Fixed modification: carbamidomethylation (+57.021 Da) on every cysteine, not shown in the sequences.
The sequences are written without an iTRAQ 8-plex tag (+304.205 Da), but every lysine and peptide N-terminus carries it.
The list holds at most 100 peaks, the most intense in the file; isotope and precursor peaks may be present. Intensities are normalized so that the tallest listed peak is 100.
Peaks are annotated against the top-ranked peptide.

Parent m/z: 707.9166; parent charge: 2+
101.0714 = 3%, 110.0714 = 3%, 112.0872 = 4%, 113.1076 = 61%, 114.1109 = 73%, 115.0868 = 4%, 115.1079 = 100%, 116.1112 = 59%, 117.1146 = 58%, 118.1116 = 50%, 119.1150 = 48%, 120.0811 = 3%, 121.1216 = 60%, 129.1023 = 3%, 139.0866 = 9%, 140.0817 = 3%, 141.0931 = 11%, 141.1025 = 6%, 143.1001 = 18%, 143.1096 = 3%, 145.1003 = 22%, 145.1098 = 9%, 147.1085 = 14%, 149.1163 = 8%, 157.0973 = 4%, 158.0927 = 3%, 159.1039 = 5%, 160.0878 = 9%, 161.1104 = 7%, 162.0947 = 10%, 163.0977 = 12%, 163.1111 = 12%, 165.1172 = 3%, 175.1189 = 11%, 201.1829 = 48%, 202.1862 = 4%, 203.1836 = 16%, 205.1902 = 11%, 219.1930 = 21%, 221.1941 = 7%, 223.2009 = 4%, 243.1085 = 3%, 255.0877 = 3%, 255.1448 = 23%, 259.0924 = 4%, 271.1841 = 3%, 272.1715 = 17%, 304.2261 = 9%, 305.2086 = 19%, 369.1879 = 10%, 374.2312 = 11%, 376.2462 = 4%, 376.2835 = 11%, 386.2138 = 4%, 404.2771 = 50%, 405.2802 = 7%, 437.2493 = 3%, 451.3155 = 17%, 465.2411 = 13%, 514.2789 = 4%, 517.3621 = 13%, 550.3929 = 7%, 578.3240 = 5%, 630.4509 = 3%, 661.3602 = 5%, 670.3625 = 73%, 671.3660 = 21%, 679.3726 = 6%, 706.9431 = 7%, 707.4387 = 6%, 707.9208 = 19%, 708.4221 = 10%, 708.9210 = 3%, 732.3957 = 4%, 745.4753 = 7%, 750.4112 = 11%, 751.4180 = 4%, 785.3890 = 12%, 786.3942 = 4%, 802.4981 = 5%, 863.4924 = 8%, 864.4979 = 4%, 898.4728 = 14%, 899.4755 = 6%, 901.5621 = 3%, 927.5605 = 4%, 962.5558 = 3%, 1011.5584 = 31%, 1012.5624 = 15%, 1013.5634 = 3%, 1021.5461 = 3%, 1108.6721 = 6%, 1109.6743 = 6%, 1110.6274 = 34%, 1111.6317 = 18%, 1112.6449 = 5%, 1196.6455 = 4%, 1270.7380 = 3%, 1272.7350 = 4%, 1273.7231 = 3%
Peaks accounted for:
| m/z | ion |
|---|---|
| 175.1189 | y1 +R |
| 272.1715 | y2 +P |
| 386.2138 | y3 +N |
| 670.3625 | y6 +GVQ |
| 785.3890 | y7 +D |
| 898.4728 | y8 +L |
| 1011.5584 | y9 +L |
| 404.2771 | b1 +V |
| 517.3621 | b2 +L |
| 630.4509 | b3 +L |
| 745.4753 | b4 +D |
| 802.4981 | b5 +G |
| 901.5621 | b6 +V |
| 158.0927 | y1-NH3 |
| 255.1448 | y2-NH3 |
| 369.1879 | y3-NH3 |
| 376.2835 | a1 |
| 707.9208 | precursor(2+) |
| 101.0714 | immonium Q |
| 112.0872 | immonium R-NH3 |
| 113.1076 | reporter |
| 114.1109 | reporter |
| 115.1079 | reporter |
| 116.1112 | reporter |
| 117.1146 | reporter |
| 118.1116 | reporter |
| 119.1150 | reporter |
| 121.1216 | reporter |
| 405.2802 | b1+i |
| 671.3660 | y6+i |
| 708.4221 | precursor(2+)+i |
| 708.9210 | precursor(2+)+2i |
| 786.3942 | y7+i |
| 899.4755 | y8+i |
| 1012.5624 | y9+i |
| 1013.5634 | y9+2i |
Candidate sequences:
#1 VLLDGVQNPR (0.99)
Modified residues: only the fixed ones
Formula: C55[13C]7H107N18[15N]O18
Monoisotopic mass: 1413.8247 Da
Precursor mass error: -4.3 ppm
Source protein: Complement C3 (C3, P01024)
Species: Homo sapiens
Neutral mass: 1413.819 Da
Order not fixed by the main ion series: none

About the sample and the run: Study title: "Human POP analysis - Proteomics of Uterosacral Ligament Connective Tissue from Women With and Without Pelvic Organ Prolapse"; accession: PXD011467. Sample species: Homo sapiens. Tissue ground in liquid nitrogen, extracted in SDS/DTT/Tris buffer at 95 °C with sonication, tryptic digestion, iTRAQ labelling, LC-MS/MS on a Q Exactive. Recorded for this sample: material: uterosacral ligament connective tissue. Proteolytic enzyme: trypsin. Which instrument? Q Exactive.